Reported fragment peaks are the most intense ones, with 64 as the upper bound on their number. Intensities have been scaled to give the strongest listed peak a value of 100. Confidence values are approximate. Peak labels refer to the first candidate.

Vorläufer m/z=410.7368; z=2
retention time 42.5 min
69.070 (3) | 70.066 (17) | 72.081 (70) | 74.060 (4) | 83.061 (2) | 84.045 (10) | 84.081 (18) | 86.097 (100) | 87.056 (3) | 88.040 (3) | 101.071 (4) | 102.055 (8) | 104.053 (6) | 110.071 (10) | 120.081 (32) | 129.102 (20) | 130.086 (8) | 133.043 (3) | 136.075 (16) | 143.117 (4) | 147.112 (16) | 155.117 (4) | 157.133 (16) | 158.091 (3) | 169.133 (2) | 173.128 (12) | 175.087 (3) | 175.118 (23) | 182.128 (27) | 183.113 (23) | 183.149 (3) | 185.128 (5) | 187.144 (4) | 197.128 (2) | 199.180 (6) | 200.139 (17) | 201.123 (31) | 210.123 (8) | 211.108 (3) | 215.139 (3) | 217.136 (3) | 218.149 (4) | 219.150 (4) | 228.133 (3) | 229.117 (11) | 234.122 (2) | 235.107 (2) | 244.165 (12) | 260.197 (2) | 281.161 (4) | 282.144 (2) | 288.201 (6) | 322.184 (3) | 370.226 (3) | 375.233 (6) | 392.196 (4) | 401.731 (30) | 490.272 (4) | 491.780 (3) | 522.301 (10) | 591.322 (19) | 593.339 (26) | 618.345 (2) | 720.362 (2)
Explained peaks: y(1) 175.118, y(2) 322.184, y(4) 522.301, y(5) 593.339, b(2) 228.133, y(1)-NH3 158.091, y(3)-NH3 392.196, b(2)-H2O 210.123, b(2)-NH3 211.108, b(3)-H2O 281.161, b(3)-NH3 282.144, a(1) 101.071, a(2) 200.139, p-H2O++ 401.731, internal AI-CO 157.133, internal IS-CO 173.128, internal IS-H2O 183.113, internal AI 185.128, internal IS 201.123, internal SF 235.107, imm V 72.081, imm Q-NH3 84.045, imm L/I 86.097, imm F 120.081
Best match: QVAISFR, uncertain; alternatively NLATVFR, outside chance
The fragments do not clearly separate these candidates.
Neutral mass: 819.459 Da

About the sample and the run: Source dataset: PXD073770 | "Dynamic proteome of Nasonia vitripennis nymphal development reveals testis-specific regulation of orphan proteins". The sample derives from Nasonia vitripennis. Peptides were generated by digestion with trypsin. Recorded on Q Exactive HF.